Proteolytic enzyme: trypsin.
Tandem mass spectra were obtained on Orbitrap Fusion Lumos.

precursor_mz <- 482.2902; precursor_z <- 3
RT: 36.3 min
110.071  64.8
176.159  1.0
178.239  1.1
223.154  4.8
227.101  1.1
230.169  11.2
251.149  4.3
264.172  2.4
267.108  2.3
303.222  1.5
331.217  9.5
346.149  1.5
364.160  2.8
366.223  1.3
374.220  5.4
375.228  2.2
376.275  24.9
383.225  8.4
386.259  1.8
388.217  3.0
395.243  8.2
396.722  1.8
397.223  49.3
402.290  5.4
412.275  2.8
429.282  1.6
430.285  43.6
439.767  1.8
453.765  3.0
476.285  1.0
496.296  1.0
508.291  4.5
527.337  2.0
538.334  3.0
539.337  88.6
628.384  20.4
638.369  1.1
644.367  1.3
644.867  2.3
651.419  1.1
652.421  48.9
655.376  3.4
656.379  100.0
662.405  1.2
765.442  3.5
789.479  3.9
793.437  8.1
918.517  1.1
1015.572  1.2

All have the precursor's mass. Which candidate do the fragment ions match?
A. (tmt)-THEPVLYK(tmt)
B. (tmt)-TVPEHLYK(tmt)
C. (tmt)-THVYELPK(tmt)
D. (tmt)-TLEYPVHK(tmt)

B

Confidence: secure
Fragment ions:
ion	m/z
y1	376.275
y2	539.337
y3	652.421
y4	789.479
y4(2+)	395.243
y5	918.517
y6	1015.572
y6(2+)	508.291
b1	331.217
b2	430.285
b3	527.337
b4	656.379
b5	793.437
b5(2+)	397.223
b6(2+)	453.765
b2-H2O	412.275
b4-H2O	638.369
b5-H2O(2+)	388.217
a1	303.222
a2	402.290
a4	628.384
a5	765.442
parent-H2O(3+)	476.285
internal-HL-CO	223.154
internal-PE	227.101
internal-HL	251.149
internal-EH	267.108
internal-PEH-H2O	346.149
internal-PEH	364.160
imm(H)	110.071
cleaved tag	230.169